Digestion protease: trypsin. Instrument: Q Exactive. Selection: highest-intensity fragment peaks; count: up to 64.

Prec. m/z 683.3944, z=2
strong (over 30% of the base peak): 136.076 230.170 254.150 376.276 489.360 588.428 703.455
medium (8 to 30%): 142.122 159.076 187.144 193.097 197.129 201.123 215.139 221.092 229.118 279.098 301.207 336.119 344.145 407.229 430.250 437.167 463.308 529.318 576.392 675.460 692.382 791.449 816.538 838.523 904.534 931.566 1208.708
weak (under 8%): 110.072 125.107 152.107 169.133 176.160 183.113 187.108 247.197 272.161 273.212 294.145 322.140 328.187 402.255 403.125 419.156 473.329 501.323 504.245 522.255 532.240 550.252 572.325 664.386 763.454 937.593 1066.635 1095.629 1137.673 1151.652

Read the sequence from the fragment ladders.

For the precursor at m/z 683.3944 in charge state 2+, the neutral mass is 1364.774 Da.

y ladder as read from the C-terminus, with water plus a proton (19.018) as the base:
y1 376.276: +357.258 = K(+229.16)
y2 489.360: +113.084 = L/I
y3 588.428: +99.068 = V
y4 703.455: +115.027 = D
y5 816.538: +113.083 = L/I
y6 931.566: +115.028 = D
y8 1151.652: +220.086 = possibly G + Y (order not shown)
Final y -> MH+: 214.13 = possibly L/I + T (order not shown)

With a proton (1.007) as the starting point, the b ladder from the N-terminus reads:
b2 215.139: +214.132 = possibly L/I + T (order not shown)
b3 272.161: +57.022 = G
b5 550.252: +278.091 = possibly D + Y, or F + M, or M + M(+15.99) (order not shown)

Across the two ladders, b 272.161 to the complement of y 931.566: 163.06 = Y

Together the steps give <214.132>GYDLDVLK[+229.1629], with each open stretch written as its mass. I and L are not distinguished.

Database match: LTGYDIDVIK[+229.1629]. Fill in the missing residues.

The gap of 214.132 is LT, calculated 214.132.
Peptide mass: 1364.775 Da (calculated).

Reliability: 0.99
Ions assigned:
136.076: imm(Y)
159.076: int. TG
187.144: a(2)
193.097: int. GY-CO
197.129: b(2)-H2O
201.123: int. DI-CO
215.139: b(2)
221.092: int. GY
229.118: int. DI
230.170: cleaved tag
254.150: b(3)-H2O
272.161: b(3)
279.098: int. YD
322.140: int. TGY
328.187: int. IDV
336.119: int. GYD
344.145: int. DID
376.276: y(1)
437.167: int. TGYD
489.360: y(2)
522.255: a(5)
532.240: b(5)-H2O
550.252: b(5)
588.428: y(3)
703.455: y(4)
816.538: y(5)
931.566: y(6)
1151.652: y(8)